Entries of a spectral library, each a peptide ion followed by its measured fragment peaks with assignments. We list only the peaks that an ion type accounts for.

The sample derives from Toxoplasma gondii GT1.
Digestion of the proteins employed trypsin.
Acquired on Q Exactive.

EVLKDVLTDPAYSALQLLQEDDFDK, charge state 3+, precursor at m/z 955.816
201.123	12 a2
229.116	18 b2
242.148	30 int LQ
284.123	15 int DPA
332.158	18 int PAY
371.191	18 int LQE
409.207	26 y3
484.272	20 int LLQE
524.234	35 y4
555.804	18 b10++
591.319	14 b11++
591.820	14 b11++ 13C
639.259	30 y5
684.394	21 b6
707.365	31 b13-H2O++
716.365	13 b13++
743.382	15 b14-NH3++
768.304	35 y6
797.486	17 b7
878.336	16 y7-H2O
879.328	49 y7-NH3
896.357	53 y7
898.519	14 b8
995.535	21 b9-H2O
1009.443	100 y8
1013.546	69 b9
1104.502	14 y9-H2O
1122.522	56 y9
1181.635	58 b11
1233.549	39 y10-NH3
1250.579	40 y10
1363.675	44 y11
1434.714	13 y12
1521.727	25 y13
Probability correct: 99%

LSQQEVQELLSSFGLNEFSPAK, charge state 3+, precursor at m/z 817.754
201.123	43 b2
218.149	14 y2
228.133	27 int VQ
229.118	22 int EV
244.093	10 int NE
256.130	20 int SPA
258.109	16 int QE
315.201	57 y3
371.193	14 int QEL
402.233	47 y4
457.235	10 b4
549.296	20 y5
586.279	25 b5
685.348	22 b6
792.388	40 y7
813.409	18 b7
942.446	59 b8
962.490	100 y9
1055.529	37 b9
1109.556	45 y10
1196.588	29 y11
1283.615	50 y12
Probability correct: 99%

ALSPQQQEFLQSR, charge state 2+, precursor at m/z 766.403
157.134	22 a2
175.119	20 y1
185.129	24 b2
226.119	41 int PQ
262.151	20 y2
272.160	11 b3
354.177	18 int PQQ
390.211	21 y3
482.235	7 int PQQQ
503.295	22 y4
573.291	19 y9-H2O++
573.782	12 y9-NH3++
582.293	7 y9++
622.305	29 y10-NH3++
630.820	100 y10++
650.363	36 y5
674.336	22 y11++
779.404	41 y6
907.465	50 y7
1018.496	20 y8-NH3
1035.522	71 y8
1163.575	20 y9
1260.634	44 y10
1347.658	16 y11
Probability correct: 90%

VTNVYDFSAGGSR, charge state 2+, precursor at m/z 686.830
120.081	40 imm F
136.076	14 imm Y
173.129	15 a2
175.119	20 y1
183.113	7 b2-H2O
186.124	34 int NV-CO
201.124	13 b2
214.118	10 int NV
216.098	16 int TN
297.156	26 b3-H2O
315.167	31 b3
376.194	7 y4
386.241	9 a4
414.233	10 b4
447.234	8 y5
534.265	19 y6
681.331	40 y7
796.358	38 y8
959.421	100 y9
1058.499	18 y10
1172.535	18 y11
Probability correct: 99%